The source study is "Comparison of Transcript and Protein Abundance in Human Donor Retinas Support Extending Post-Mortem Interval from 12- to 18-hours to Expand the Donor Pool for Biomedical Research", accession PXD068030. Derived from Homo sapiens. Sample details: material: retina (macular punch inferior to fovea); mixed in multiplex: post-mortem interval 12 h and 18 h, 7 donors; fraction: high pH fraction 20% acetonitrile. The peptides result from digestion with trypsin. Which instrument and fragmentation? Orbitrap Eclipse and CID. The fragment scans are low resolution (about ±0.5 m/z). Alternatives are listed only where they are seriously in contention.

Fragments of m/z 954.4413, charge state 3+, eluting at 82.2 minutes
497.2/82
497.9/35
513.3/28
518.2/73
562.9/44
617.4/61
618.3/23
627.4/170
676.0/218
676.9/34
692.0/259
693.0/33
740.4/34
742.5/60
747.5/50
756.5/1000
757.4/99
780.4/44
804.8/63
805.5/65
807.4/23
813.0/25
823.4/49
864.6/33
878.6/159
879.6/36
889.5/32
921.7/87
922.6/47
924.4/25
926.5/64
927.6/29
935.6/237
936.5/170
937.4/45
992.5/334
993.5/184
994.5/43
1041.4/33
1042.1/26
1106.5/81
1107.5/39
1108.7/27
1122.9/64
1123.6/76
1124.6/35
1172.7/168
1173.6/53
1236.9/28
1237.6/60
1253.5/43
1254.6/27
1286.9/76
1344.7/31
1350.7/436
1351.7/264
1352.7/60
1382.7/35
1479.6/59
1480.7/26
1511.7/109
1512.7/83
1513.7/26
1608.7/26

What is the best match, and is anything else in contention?
- [TMTpro]-AHFFADMEEEPFNPDYVEVDR | 0.99

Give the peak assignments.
{"497.2": "b6^2 or y8^2", "513.3": "b2", "518.2": "y4", "562.9": "b7^2", "617.4": "y5", "627.4": "y10^2 or b8^2", "676.0": "y11^2", "692.0": "b9^2", "740.4": "y12^2", "756.5": "b10^2", "780.4": "y6", "807.4": "b4", "878.6": "b12^2 or b5", "935.6": "b13^2", "992.5": "y8", "1041.4": "b15^2", "1106.5": "y9", "1107.5": "y9 13C", "1172.7": "b17^2", "1350.7": "y11", "1351.7": "y11 13C", "1382.7": "b9", "1479.6": "y12", "1480.7": "y12 13C", "1511.7": "b10", "1512.7": "b10 13C"}

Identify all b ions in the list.
b2, b4, b7, b9, b10, b13, b15 and b17.

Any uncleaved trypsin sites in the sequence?
Missed cleavages: none.